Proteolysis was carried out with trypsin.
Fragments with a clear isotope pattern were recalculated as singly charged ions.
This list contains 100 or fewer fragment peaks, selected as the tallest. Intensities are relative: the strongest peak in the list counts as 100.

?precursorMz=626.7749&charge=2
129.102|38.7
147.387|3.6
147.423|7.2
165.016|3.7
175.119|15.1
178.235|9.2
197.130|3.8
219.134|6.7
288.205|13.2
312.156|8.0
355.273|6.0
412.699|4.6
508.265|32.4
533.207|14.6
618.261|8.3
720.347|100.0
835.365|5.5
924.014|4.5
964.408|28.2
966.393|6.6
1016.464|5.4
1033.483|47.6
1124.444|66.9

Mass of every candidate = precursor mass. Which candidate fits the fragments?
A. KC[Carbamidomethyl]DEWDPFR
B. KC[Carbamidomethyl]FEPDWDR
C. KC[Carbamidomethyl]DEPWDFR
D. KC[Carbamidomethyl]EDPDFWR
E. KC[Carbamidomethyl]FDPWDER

KC[Carbamidomethyl]EDPDFWR, candidate D. Matched fragment ions of the b and y series: 5 for A, 3 for B, 6 for C, 8 for D and 3 for E.

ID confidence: firm
Fragment annotation: 720.347 -> y5, 1124.444 -> y8, 508.265 -> y3, 964.408 -> y7, 175.119 -> y1, 533.207 -> b4, 618.261 -> parent-NH3²⁺, 312.156 -> y4²⁺, 835.365 -> y6